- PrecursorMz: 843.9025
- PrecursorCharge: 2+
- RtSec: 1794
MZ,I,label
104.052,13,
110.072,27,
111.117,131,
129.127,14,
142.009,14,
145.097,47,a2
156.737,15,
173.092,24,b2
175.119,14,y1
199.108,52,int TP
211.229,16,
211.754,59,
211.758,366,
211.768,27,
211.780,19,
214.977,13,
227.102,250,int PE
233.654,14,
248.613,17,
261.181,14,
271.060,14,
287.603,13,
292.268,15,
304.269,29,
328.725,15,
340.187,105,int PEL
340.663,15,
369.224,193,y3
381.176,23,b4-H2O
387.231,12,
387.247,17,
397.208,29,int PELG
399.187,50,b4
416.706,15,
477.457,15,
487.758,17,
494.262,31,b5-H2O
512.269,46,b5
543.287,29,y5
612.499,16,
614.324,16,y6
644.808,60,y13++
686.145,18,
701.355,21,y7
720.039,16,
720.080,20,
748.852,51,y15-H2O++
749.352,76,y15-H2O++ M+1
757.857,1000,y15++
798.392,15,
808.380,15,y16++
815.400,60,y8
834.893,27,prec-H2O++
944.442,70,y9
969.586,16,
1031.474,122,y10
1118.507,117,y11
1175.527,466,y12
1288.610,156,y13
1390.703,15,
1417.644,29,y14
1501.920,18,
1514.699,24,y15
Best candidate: ATPELGSSENSASSPPR
Reliability: secure
Modifications: none; Molecular formula: C68H111N21O29; Calculated mass: 1685.7857 Da; Mass error: +2.8 ppm; Bonds covered: 14 of 16; Protein: Fanconi anemia group J protein (BRIP1, Q9BX63); Neutral mass: 1685.790 Da

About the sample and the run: Sample organism: Homo sapiens. The enzyme used for digestion was trypsin. Fragmentation method: HCD.